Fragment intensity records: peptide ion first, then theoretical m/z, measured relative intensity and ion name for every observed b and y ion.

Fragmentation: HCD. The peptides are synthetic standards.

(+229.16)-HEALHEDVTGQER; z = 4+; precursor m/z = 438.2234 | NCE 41
175.1190	410 <y1>,
184.1182	130 <b1 2+>,
248.6395	150 <b2 2+>,
273.1555	40 <b5 3+>,
284.1581	170 <b3 2+>,
304.1616	190 <y2>,
316.1696	30 <b6 3+>,
340.7001	50 <b4 2+>,
354.5120	190 <b7 3+>,
367.2291	410 <b1>,
409.2296	260 <b5 2+>,
432.2201	140 <y3>,
473.7508	150 <b6 2+>,
489.2416	639 <y4>,
496.2717	400 <b2>,
531.2643	470 <b7 2+>,
567.3088	879 <b3>,
590.2892	330 <y5>,
592.2888	20 <y10 2+>,
680.3929	999 <b4>,
689.3577	60 <y6>,
804.3846	30 <y7>,
817.4518	20 <b5>,
933.4272	10 <y8>

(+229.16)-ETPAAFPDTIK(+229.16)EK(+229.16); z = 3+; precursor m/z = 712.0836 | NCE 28
359.2128	230 <b1>,
376.2757	110 <y1>,
431.7917	90 <y3 2+>,
460.2605	270 <b2>,
488.3338	50 <y4 2+>,
505.3183	80 <y2>,
538.8576	999 <y5 2+>,
628.3503	60 <b4>,
644.8975	330 <y7 2+>,
699.3875	180 <b5>,
718.4317	140 <y8 2+>,
753.9503	50 <y9 2+>,
789.4688	40 <y10 2+>,
815.4662	70 <b11 2+>,
837.9952	360 <y11 2+>,
846.4559	170 <b6>,
862.5762	60 <y3>,
879.9875	80 <b12 2+>,
888.5190	120 <y12 2+>,
1058.5356	180 <b8>,
1288.7877	50 <y7>

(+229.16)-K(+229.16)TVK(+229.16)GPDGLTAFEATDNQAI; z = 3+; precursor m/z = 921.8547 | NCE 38
132.1019	70 <y1>,
203.1390	30 <y2>,
294.2177	20 <b1 2+>,
331.1976	20 <y3>,
344.7415	20 <b2 2+>,
394.2757	20 <b3 2+>,
572.9047	160 <b4 2+>,
587.4281	100 <b1>,
601.4154	100 <b5 2+>,
649.9418	10 <b6 2+>,
688.4758	40 <b2>,
707.4553	999 <b7 2+>,
735.9660	160 <b8 2+>,
787.5442	50 <b3>,
792.5081	270 <b9 2+>,
843.0319	370 <b10 2+>,
878.5504	549 <b11 2+>,
952.0847	320 <b12 2+>,
1016.6060	450 <b13 2+>,
1052.1245	170 <b14 2+>,
1102.6483	40 <b15 2+>,
1144.8021	30 <b4>,
1160.1617	120 <b16 2+>,
1217.1832	50 <b17 2+>,
1413.9033	20 <b7>

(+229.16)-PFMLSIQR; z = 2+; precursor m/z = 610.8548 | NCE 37
175.1190	579 <y1>,
303.1775	100 <y2>,
416.2616	60 <y3>,
474.2914	210 <b2>,
503.2936	130 <y4>,
605.3318	519 <b3>,
616.3777	140 <y5>,
718.4160	400 <b4>,
747.4182	230 <y6>,
805.4479	999 <b5>,
894.4866	280 <y7>,
918.5320	240 <b6>,
1046.5906	300 <b7>

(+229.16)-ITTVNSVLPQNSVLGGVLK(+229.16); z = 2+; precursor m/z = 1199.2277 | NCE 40
343.2543	559 <b1>,
376.2757	699 <y1>,
444.3019	410 <b2>,
489.3598	500 <y2>,
545.3496	689 <b3>,
588.4282	130 <y3>,
644.4180	480 <b4>,
645.4497	300 <y4>,
702.4711	659 <y5>,
758.4610	659 <b5>,
815.5552	500 <y6>,
845.4930	999 <b6>,
914.6236	120 <y7>,
944.5614	699 <b7>,
1001.6556	160 <y8>,
1057.6455	659 <b8>,
1115.6986	150 <y9>,
1243.7572	50 <y10>,
1282.7568	20 <b10>,
1340.8099	569 <y11>,
1396.7998	20 <b11>,
1453.8939	100 <y12>,
1483.8318	20 <b12>,
1552.9624	10 <y13>,
1582.9001	10 <b13>,
1639.9944	20 <y14>,
1754.0374	20 <y15>